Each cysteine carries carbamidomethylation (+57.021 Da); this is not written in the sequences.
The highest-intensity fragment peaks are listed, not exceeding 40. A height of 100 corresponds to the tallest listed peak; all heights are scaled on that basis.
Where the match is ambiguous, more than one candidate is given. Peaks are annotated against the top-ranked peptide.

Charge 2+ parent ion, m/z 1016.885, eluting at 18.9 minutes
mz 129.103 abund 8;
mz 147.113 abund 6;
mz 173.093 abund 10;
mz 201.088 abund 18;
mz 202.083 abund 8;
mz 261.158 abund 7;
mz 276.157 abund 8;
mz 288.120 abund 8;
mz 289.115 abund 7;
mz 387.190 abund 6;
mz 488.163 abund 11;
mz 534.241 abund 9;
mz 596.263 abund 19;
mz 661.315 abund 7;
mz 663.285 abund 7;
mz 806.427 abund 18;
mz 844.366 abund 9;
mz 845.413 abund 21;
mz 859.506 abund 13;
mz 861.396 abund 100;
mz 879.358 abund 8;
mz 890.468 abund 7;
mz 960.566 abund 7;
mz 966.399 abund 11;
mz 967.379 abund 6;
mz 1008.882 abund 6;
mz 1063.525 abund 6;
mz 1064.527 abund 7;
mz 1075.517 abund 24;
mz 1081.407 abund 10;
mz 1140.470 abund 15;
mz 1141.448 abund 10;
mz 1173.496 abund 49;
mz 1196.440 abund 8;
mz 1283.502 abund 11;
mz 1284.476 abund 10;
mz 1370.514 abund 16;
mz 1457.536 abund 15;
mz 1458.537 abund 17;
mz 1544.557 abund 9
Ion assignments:
147.113,y1 +K
276.157,y2 +E
534.241,y4 +EE
663.285,y5 +E
879.358,y7 +SE
966.399,y8 +S
1081.407,y9 +D
1196.440,y10 +D
1370.514,y12 +SS
1457.536,y13 +S
1544.557,y14 +S
201.088,b2 +AE
288.120,b3 +S
129.103,y1-H2O
387.190,y3-H2O
173.093,a2
289.115,int SSN
1458.537,y13 iso1
Sequences that fit:
- AESSNSSSSDDSSEEEEEK (99%)
Elemental formula: C75H117N21O45
Calculated monoisotopic mass: 2031.7512 Da
Organism: Homo sapiens
Measured neutral mass: 2031.755 Da
Stretches of unproven order: A1-E2, S4-N5, S13-E14

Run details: Taxonomy: Homo sapiens. Conditions of this sample: material: cell line; strain: A2780. Protease for the digest: trypsin. Fragmentation was done with HCD.